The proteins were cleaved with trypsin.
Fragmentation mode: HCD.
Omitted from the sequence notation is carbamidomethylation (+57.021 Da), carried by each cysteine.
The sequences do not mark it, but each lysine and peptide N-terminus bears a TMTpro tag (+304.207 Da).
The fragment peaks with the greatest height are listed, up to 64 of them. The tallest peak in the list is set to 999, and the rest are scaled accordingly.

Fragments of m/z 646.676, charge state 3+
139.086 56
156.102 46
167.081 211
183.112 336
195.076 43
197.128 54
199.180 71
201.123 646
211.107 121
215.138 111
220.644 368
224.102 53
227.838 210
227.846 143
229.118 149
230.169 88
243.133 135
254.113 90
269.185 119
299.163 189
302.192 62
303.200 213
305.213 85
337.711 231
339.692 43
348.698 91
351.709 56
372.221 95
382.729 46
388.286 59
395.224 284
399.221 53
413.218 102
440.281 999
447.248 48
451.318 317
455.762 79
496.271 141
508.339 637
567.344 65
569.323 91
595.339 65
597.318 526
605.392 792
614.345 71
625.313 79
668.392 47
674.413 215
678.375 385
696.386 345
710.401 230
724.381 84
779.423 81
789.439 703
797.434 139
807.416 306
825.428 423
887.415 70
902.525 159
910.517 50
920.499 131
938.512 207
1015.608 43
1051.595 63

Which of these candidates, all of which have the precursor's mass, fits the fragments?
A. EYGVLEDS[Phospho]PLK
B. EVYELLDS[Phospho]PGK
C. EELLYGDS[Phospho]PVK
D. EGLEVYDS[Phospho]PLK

B
How many b and y ions does each candidate match? 2 for A, 9 for B, 1 for C and 2 for D.

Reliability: fairly confident, 90%
Close rivals: EYVELLDS[Phospho]PGK (doubtful, 10%)
Marked peaks (top candidate): 451.318 y1, 508.339 y2, 605.392 y3, 303.200 y3²⁺, 887.415 y5, 696.386 b3, 825.428 b4, 938.512 b5, 1051.595 b6, 674.413 y4-H3PO4, 337.711 y4-H3PO4²⁺, 789.439 y5-H3PO4, 395.224 y5-H3PO4²⁺, 902.525 y6-H3PO4, 1015.608 y7-H3PO4, 678.375 b3-H2O, 807.416 b4-H2O, 920.499 b5-H2O, 668.392 a3, 797.434 a4, 910.517 a5, 201.123 internal-LD-CO, 215.138 internal-EL-CO, 229.118 internal-LD, 243.133 internal-EL, 305.213 tag ion